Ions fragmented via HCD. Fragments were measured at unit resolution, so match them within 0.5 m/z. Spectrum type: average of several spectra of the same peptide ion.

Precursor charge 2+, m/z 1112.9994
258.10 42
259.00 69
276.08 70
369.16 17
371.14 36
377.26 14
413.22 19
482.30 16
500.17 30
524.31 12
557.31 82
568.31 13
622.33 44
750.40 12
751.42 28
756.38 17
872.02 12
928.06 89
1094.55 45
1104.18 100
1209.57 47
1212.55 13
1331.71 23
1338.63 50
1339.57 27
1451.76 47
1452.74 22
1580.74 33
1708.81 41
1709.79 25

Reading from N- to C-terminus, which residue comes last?
Lysine, written K.

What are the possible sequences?
QM(+15.99)IQGAELEDVDEEFNDVK
Conf.: very strong
Other contenders: none

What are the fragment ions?
y5 622.33
y6 751.42
y9 1094.55
y10 1209.57
y11 1338.63
y12 1451.76
y13 1580.74
y15 1708.81
b2 276.08
b2-H2O 258.10
b3-H2O 371.14
b4-NH3 500.17
b5-NH3 557.31
b7-H2O 756.38
b11-H2O 1212.55
prec-H2O^2+ 1104.18
y11 M+1 1339.57
y12 M+1 1452.74
y15 M+1 1709.79

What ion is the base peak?
m/z 1104.18 is labelled prec-H2O^2+, which refers to the whole peptide after loss of water.

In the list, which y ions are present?
y5, y6, y9, y10, y11, y12, y13 and y15.

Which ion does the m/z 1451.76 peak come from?
You are looking at y12 at m/z 1451.76, which corresponds to the last 12 residues (LEDVDEEFNDVK), charge 1+.

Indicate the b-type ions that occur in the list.
b2.